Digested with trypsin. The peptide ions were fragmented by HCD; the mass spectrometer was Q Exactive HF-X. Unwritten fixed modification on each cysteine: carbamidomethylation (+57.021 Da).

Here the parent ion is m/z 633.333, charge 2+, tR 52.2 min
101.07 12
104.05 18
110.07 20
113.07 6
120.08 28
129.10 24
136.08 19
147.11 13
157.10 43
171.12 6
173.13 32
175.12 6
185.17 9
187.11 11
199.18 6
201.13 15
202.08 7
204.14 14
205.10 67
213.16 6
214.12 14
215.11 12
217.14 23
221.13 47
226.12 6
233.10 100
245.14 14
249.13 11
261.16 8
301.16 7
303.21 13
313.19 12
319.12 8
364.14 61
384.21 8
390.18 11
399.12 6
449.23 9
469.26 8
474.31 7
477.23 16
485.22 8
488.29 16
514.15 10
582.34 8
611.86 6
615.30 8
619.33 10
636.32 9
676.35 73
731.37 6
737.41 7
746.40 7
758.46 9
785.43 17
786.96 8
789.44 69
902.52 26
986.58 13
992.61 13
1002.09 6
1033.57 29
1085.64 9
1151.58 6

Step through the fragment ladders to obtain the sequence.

Given a precursor m/z of 633.333 and a charge of 2+, the neutral mass equals 1264.651 Da.

Beginning at water plus a proton (19.018), read the y ions from the C-terminus:
y1 147.11: +128.09 = K
y2 204.14: +57.03 = G
y3 303.21: +99.07 = V
y5 488.29: +185.08 = a mass that would fit A + N, or G + Q
y6 619.33: +131.04 = M
y7 676.35: +57.02 = G
y8 789.44: +113.09 = L/I
y9 902.52: +113.08 = L/I
y10 1033.57: +131.05 = M
Beyond the last y ion, up to the whole peptide (MH+): 232.09 = a mass that would fit M + T

b ions in order from the N-terminus, measured from a proton (1.007):
b2 233.10: +232.09 = a mass that would fit M + T
b3 364.14: +131.04 = M
b4 477.23: +113.09 = L/I

From these steps alone: [232.09 Da]MLLGM[185.08 Da]VGK. L is written for L/I.

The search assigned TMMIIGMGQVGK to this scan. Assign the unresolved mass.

TM weighs 232.088, for the gap of 232.09.
GQ weighs 185.080, for the gap of 185.08.
Its calculated mass is 1264.634 Da, and the precursor gives 1264.651.

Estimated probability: 99%
Assigned peaks: 147.11 = y1, 204.14 = y2, 303.21 = y3, 488.29 = y5, 619.33 = y6, 676.35 = y7, 789.44 = y8, 902.52 = y9, 1033.57 = y10, 233.10 = b2, 364.14 = b3, 477.23 = b4, 129.10 = y1-H2O, 187.11 = y2-NH3, 205.10 = a2, 449.23 = a4, 157.10 = VG internal, 171.12 = IG internal, 217.14 = MI-CO internal, 245.14 = MI internal, 101.07 = Q immonium, 104.05 = M immonium